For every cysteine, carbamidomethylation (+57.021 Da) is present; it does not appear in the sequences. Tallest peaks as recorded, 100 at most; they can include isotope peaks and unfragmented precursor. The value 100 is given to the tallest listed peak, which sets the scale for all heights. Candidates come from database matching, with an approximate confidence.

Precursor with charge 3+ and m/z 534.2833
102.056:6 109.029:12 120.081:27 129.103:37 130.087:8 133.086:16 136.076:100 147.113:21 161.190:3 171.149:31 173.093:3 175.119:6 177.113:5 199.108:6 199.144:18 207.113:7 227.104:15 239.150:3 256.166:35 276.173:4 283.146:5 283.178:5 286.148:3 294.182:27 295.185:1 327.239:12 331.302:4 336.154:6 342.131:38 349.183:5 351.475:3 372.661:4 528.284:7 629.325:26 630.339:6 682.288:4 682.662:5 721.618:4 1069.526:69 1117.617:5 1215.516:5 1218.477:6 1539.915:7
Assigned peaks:
| m/z | ion |
|---|---|
| 102.056 | E immonium |
| 120.081 | F immonium |
| 129.103 | y1-18 |
| 130.087 | y1-17 |
| 136.076 | Y immonium |
| 147.113 | y1 |
| 171.149 | a2 |
| 173.093 | internal-TA |
| 199.108 | internal-PE-28 |
| 199.144 | b2 |
| 227.104 | internal-PE |
| 256.166 | b3 |
| 276.173 | y2-18 |
| 294.182 | y2 |
| 295.185 | y2 iso1 |
| 336.154 | internal-TAY |
| 342.131 | internal-PED |
| 528.284 | y4 |
| 629.325 | y5 |
Potential peptides:
#1 VVGVPEDYLTAYFK	90%
PTMs: none | Formula: C77H113N15O22 | Precursor mass error: +6.0 ppm | Explained intensity: 67% | Cleavages seen: 6 of 13 | From protein: protein-glutamate O-methyltransferase (cheR, A0A0B7GS86) | Protein positions: 161-174 | Neutral mass: 1599.828 Da

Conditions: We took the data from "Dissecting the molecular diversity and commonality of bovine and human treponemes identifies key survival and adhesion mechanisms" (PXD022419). The sample: material: cell pellet. Digested with trypsin. The mass spectrometer used for acquisition was Q Exactive.